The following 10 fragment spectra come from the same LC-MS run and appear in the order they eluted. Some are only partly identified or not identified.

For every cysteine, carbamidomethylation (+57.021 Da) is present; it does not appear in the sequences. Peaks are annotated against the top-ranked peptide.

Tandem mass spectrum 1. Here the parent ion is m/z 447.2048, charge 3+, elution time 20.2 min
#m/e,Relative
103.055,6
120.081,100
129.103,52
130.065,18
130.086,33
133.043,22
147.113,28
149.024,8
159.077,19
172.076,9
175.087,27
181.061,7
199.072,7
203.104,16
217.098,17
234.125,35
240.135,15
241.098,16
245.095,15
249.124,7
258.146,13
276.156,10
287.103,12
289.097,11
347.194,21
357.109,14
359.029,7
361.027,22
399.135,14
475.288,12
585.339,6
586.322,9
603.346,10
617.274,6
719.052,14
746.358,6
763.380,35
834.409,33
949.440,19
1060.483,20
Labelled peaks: y1 (147.113), y2 (276.156), y3 (347.194), y4 (475.288), y5 (603.346), y6 (763.380), y7 (834.409), y8 (949.440), y1-H2O (129.103), y1-NH3 (130.086), y2-H2O (258.146), y5-H2O (585.339), y5-NH3 (586.322), y6-NH3 (746.358), y9-H2O (1060.483), b2-NH3 (245.095), a2 (234.125), CQ internal (289.097), immonium F (120.081), immonium C(cam) (133.043)
Proposed peptide: NFEDACQKAEK 0.99

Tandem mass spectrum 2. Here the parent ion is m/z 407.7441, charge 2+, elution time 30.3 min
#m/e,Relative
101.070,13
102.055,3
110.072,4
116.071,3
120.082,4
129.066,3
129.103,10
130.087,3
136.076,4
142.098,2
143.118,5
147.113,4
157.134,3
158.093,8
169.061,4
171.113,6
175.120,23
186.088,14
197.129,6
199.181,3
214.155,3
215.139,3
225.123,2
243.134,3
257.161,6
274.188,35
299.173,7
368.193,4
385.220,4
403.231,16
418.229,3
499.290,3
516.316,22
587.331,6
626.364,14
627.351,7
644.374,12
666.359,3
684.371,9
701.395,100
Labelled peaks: y1 (175.120), y2 (274.188), y3 (403.231), y4 (516.316), y5 (644.374), y6 (701.395), b2 (171.113), b3 (299.173), y1-NH3 (158.093), y2-NH3 (257.161), y3-H2O (385.220), y4-NH3 (499.290), y5-H2O (626.364), y5-NH3 (627.351), y6-NH3 (684.371), a2 (143.118), GQ internal (186.088), LE-CO internal (215.139), LE-H2O internal (225.123), LE internal (243.134), immonium Q (101.070), immonium E (102.055)
Proposed peptide: IGQLEVR 0.99

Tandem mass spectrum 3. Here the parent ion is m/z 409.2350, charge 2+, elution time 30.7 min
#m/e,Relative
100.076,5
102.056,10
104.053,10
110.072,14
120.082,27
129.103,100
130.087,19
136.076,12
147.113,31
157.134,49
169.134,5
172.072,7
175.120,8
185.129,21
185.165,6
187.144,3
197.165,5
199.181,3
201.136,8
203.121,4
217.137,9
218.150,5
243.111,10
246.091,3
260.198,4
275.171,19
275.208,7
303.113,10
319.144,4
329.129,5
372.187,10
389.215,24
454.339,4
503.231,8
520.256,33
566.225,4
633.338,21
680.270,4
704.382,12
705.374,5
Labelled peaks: y1 (147.113), y2 (218.150), y3 (275.171), y4 (389.215), y5 (520.256), y6 (633.338), y7 (704.382), b2 (185.129), y1-H2O (129.103), y1-NH3 (130.087), y4-NH3 (372.187), y5-NH3 (503.231), a2 (157.134), NG internal (172.072), NGA internal (243.111), MN internal (246.091), MNG internal (303.113), immonium M (104.053)
Proposed peptide: LAIMNGAK 0.99

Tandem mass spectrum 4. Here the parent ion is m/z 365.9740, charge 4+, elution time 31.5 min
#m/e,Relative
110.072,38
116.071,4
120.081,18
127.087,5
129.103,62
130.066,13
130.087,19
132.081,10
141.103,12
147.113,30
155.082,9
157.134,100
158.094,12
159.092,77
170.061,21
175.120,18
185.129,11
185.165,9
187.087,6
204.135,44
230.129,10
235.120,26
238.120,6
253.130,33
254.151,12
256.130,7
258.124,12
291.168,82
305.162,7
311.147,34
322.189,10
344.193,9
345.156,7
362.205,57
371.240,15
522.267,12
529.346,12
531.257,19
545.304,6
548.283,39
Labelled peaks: y1 (175.120), y5 (529.346), y1-NH3 (158.094), immonium H (110.072)
Proposed peptide: VKIPAGTQHGALIR 0.60

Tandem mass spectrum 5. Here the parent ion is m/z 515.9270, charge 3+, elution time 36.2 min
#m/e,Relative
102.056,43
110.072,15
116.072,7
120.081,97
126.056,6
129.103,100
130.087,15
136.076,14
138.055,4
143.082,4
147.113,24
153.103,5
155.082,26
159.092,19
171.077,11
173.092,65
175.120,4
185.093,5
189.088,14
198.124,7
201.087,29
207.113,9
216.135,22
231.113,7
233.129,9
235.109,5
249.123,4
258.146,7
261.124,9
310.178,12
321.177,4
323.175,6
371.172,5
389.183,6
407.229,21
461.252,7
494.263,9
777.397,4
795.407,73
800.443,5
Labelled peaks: y1 (147.113), y2 (310.178), y3 (407.229), y4 (494.263), y7 (795.407), b2 (201.087), y1-H2O (129.103), y1-NH3 (130.087), y7-H2O (777.397), a2 (173.092), PG internal (155.082), ST-H2O internal (171.077), SP internal (185.093), ST internal (189.088), SK-H2O internal (198.124), FS-CO internal (207.113), SK internal (216.135), PY-CO internal (233.129), FS internal (235.109), PY internal (261.124), PGFS internal (389.183), immonium E (102.056), immonium F (120.081), immonium Y (136.076)
Proposed peptide: AEFSTSKPGFSPYK 0.90

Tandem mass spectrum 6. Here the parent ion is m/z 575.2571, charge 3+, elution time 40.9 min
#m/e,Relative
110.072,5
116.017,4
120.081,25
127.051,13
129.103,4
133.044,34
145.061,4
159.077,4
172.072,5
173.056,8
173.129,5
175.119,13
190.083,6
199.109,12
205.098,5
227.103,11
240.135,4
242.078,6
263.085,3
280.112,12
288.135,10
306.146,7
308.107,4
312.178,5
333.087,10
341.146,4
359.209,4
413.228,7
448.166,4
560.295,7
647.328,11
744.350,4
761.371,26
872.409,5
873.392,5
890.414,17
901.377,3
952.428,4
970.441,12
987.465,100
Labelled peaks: y1 (175.119), y2 (312.178), y3 (413.228), y4 (560.295), y5 (647.328), y6 (761.371), y7 (890.414), y8 (987.465), b2 (173.056), b3 (333.087), y6-NH3 (744.350), y7-H2O (872.409), y7-NH3 (873.392), y8-NH3 (970.441), a2 (145.061), GT internal (159.077), PE-CO internal (199.109), FG internal (205.098), PE internal (227.103), CF-CO internal (280.112), FGT-H2O internal (288.135), FGT internal (306.146), CF internal (308.107), PEN internal (341.146), immonium H (110.072), immonium F (120.081), immonium C(cam) (133.044)
Proposed peptide: GDCFGTVPENSFTHR 0.99

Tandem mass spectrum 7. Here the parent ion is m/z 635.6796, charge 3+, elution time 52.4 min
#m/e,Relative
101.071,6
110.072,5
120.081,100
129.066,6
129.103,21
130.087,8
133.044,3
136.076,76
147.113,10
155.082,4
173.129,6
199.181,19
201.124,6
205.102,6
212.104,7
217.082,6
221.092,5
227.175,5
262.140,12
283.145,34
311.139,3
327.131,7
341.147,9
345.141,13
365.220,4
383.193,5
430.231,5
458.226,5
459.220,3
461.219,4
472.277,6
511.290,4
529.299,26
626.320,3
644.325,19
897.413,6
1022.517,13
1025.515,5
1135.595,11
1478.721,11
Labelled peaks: y1 (147.113), y8 (897.413), y9 (1025.515), y13 (1478.721), b2 (227.175), y1-H2O (129.103), y1-NH3 (130.087), a2 (199.181), PNE internal (341.147), immonium F (120.081), immonium C(cam) (133.044)
Proposed peptide: LITVPNEIKSDCGFALK 0.90

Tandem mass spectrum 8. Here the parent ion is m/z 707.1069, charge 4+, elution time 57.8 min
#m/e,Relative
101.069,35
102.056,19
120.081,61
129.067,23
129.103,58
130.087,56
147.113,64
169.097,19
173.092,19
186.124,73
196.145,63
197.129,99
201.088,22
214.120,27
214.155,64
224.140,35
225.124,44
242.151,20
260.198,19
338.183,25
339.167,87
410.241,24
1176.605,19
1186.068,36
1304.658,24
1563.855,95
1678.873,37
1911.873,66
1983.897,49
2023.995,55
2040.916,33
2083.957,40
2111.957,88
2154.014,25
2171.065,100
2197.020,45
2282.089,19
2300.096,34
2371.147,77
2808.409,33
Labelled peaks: y1 (147.113), y2 (260.198), y12 (1563.855), y13 (1678.873), y16 (2023.995), y17 (2171.065), y18 (2300.096), y19 (2371.147), y19^2 (1186.068), b2 (242.151), y1-H2O (129.103), y1-NH3 (130.087), y18-H2O (2282.089), b2-H2O (224.140), b2-NH3 (225.124), b3-H2O (338.183), b3-NH3 (339.167), a1 (101.069), a2 (214.155), AE-CO internal (173.092), NV-CO internal (186.124), AE internal (201.088), NV internal (214.120), immonium E (102.056), immonium F (120.081)
Proposed peptide: QLNVAEFTEDDIRYREEISEQIK 0.90

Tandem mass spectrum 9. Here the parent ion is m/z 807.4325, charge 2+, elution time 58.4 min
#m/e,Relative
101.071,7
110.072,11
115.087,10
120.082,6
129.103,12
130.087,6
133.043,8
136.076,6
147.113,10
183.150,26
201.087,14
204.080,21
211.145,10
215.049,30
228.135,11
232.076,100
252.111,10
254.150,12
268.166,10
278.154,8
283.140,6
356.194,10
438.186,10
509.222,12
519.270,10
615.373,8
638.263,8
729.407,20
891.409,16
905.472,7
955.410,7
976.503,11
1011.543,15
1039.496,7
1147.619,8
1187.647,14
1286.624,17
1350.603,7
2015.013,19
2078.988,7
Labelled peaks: y1 (147.113), y8 (905.472), y9 (976.503), b2 (201.087), y1-H2O (129.103), y1-NH3 (130.087), immonium Q (101.071), immonium F (120.082)
Proposed peptide: EALNPIASGPFQIEK 0.90
Probable co-eluting peptide: ACIPLGPLHNPANIM[+15.9949]GIEACMK, charge 3, m/z 808.40; its peaks: b2 (232.076), y2 (278.154), y3 (438.186), y4 (509.222), y5 (638.263), y8 (955.410)

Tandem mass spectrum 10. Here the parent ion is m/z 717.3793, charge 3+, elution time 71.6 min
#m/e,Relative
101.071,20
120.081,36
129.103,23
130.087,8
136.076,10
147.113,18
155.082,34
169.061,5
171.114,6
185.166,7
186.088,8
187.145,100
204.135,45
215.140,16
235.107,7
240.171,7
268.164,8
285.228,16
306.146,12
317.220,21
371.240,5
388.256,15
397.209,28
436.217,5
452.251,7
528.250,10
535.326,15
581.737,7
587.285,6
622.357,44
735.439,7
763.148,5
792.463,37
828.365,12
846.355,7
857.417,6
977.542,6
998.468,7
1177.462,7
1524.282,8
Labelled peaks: y1 (147.113), y2 (204.135), y3 (317.220), y4 (388.256), y5 (535.326), y5^2 (268.164), y6 (622.357), y7 (735.439), y8 (792.463), y10 (977.542), b2 (215.140), y1-H2O (129.103), y1-NH3 (130.087), y9-NH3^2 (452.251), a2 (187.145), PG internal (155.082), GI internal (171.114), GQ internal (186.088), SF internal (235.107), SFA internal (306.146), PGIE internal (397.209), PGIEM internal (528.250), immonium Q (101.071), immonium F (120.081)
Proposed peptide: TIPGIEMSSGSLGQGISFALGK 0.90

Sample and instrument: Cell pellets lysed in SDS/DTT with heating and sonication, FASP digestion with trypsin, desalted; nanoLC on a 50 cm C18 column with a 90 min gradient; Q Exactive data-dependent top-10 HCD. Conditions of this sample: material: cell pellet. The digest was prepared with trypsin. MS/MS acquired on Q Exactive.